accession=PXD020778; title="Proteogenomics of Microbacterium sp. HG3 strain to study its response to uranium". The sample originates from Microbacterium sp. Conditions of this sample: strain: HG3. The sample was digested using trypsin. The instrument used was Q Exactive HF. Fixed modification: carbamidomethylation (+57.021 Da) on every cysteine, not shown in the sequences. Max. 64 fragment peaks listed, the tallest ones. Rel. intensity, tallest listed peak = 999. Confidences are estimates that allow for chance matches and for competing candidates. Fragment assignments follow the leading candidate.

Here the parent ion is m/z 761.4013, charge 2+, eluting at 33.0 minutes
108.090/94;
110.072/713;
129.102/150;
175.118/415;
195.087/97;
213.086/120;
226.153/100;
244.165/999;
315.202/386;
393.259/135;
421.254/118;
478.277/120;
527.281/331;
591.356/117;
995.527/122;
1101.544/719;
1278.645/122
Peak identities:
244.165,y2 +PK
315.202,y3 +A
527.281,y5 +PD
1101.544,y11
421.254,b4
478.277,b5 +G
591.356,b6 +L
995.527,b10
1278.645,b13 +PDA
129.102,y1-18
226.153,y2-18
393.259,a4
195.087,int(HG)
213.086,int(PD)
110.072,immonium H
Top candidate: LGLHGLDTTSPDAPK, highly likely
Modifications: none; Molecular formula: C66H108N18O23; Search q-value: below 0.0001; Observed mass: 1520.788 Da; Order not shown by the fragments: L1-H4, D7-S10, P11-D12, P14-K15